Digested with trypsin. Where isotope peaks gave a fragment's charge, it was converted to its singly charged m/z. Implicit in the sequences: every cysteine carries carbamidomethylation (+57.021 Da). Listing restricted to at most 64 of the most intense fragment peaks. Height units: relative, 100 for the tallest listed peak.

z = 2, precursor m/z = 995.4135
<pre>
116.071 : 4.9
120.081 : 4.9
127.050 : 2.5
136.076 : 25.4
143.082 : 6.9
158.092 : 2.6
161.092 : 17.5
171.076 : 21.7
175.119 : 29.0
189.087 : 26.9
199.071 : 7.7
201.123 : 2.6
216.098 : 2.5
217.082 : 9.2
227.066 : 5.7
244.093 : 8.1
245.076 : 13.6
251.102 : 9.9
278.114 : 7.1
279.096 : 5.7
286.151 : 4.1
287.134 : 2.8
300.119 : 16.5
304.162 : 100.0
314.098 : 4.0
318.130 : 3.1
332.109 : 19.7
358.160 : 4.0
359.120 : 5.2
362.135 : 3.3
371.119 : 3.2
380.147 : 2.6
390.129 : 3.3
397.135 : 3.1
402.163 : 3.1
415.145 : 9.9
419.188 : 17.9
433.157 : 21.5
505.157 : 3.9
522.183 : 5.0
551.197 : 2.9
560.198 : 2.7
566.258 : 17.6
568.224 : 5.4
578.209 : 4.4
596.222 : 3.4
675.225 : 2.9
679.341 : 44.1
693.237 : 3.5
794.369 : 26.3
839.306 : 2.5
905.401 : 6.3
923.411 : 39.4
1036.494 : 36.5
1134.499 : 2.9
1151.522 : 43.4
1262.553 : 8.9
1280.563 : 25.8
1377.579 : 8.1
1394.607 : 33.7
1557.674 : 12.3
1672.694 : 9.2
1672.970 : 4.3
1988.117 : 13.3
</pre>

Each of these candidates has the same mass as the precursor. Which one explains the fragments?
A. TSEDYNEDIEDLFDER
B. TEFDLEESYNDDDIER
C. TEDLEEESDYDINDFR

Answer: A (TSEDYNEDIEDLFDER).

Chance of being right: 99%
Explained peaks: 120.08 [F immonium], 136.08 [Y immonium], 158.09 [y1-NH3+], 161.09 [a2+], 171.08 [b2-H2O+], 175.12 [y1+], 189.09 [b2+], 199.07 [internal-SE-H2O], 216.10 [internal-NE-CO], 217.08 [internal-SE], 227.07 [internal-ED-H2O], 244.09 [internal-NE], 245.08 [internal-ED], 251.10 [internal-DY-CO], 278.11 [internal-YN], 279.10 [internal-DY], 286.15 [y2-H2O+], 287.13 [y2-NH3+], 300.12 [b3-H2O+], 304.16 [y2+], 314.10 [internal-SED-H2O], 318.13 [b3+], 332.11 [internal-SED], 358.16 [internal-EDI], 359.12 [internal-NED], 402.16 [y3-NH3+], 415.15 [b4-H2O+], 419.19 [y3+], 433.16 [b4+], 522.18 [internal-EDYN], 566.26 [y4+], 568.22 [a5+], 578.21 [b5-H2O+], 596.22 [b5+], 679.34 [y5+], 693.24 [b6-NH3+], 794.37 [y6+], 839.31 [b7+], 905.40 [y7-H2O+], 923.41 [y7+], 1036.49 [y8+], 1134.50 [y9-NH3+], 1151.52 [y9+], 1262.55 [y10-H2O+], 1280.56 [y10+], 1377.58 [y11-NH3+], 1394.61 [y11+], 1557.67 [y12+], 1672.69 [y13+]